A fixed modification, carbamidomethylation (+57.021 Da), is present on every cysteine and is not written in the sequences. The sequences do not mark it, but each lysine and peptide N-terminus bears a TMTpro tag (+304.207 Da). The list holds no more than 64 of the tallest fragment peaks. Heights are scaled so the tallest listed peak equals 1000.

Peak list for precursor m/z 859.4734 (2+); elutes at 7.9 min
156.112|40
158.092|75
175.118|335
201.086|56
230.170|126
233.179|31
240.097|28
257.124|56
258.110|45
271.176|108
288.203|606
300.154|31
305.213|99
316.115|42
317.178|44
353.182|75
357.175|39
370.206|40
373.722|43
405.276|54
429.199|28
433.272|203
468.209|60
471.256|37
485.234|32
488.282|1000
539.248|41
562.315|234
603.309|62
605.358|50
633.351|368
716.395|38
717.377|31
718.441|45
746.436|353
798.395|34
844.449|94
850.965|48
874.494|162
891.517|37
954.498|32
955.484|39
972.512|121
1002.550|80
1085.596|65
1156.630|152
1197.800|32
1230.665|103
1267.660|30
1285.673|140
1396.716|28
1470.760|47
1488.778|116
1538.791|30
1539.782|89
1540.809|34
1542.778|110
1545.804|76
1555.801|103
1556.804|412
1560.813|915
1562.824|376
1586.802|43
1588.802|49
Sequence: QEAIQQLDAELR
Confidence in the match: 0.99
Could also be: nothing close
Modifications: only the fixed ones | Calculated monoisotopic mass: 1716.9331 Da | Mass error: -0.5 ppm | Taxon: Homo sapiens | Observed mass: 1716.932 Da
Assignments:
y1-NH3+	158.09
y1+	175.12
int. EA	201.09
int. QQ	257.12
y2-NH3+	271.18
y2+	288.20
int. LDA	300.15
cleaved tag	305.21
int. DAE	316.12
int. QLD	357.18
int. IQQ	370.21
a1+	405.28
int. LDAE	429.20
b1+	433.27
y4-NH3+	471.26
int. QQLD	485.23
y4+	488.28
b2+	562.32
y5+	603.31
a3+	605.36
b3+	633.35
y6+	716.40
a4+	718.44
b4+	746.44
y7+	844.45
p-NH3++	850.97
b5+	874.49
y8-H2O+	954.50
y8-NH3+	955.48
y8+	972.51
b6+	1002.55
y9+	1085.60
y10+	1156.63
b8+	1230.67
y11-H2O+	1267.66
y11+	1285.67

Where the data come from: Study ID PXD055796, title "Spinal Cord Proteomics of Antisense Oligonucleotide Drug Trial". Biological source: Homo sapiens. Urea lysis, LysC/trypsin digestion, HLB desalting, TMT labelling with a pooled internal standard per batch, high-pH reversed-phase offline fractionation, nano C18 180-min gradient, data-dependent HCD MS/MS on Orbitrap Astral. Sample details: run type: fraction series; material: spinal cord tissue; extract: high-pH reversed-phase peptide fraction; fraction: 49. Digestion of the proteins employed trypsin. The fragmentation method was HCD, and the measurements were made on Orbitrap Astral.